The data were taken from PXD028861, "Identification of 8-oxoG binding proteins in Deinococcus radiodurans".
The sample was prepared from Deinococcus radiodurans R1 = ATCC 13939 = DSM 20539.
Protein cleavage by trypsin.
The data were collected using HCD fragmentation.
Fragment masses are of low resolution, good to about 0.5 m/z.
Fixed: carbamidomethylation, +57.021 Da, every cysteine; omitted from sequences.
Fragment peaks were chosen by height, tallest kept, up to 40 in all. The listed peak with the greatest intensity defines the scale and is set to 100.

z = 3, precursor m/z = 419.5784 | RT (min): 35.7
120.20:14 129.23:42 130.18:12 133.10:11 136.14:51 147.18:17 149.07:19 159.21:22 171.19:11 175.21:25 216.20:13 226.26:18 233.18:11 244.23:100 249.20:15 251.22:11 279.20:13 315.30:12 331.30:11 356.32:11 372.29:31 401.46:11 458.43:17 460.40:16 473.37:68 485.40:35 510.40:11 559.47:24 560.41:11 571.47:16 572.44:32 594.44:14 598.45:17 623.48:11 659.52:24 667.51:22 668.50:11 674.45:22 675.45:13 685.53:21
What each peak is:
244.23	y2
473.37	y5
129.23	y1-H2O
485.40	b5
572.44	y6
372.29	y4
659.52	y7
667.51	b7-H2O
685.53	b7
226.26	y2-H2O
598.45	b6
147.18	y1
315.30	y3
668.50	b7-H2O 13C
356.32	b4
Leading candidate: KVGAELSVTGAPK - firm
Modified residues: none
Elemental formula: C55H97N15O18
Error: -0.2 ppm
Intensity explained: 53%
Backbone bonds with an ion: 9 of 12
Protein: CHAD domain-containing protein (DR_2614, Q9RR82)
Residues: 46-58
Organism: Deinococcus radiodurans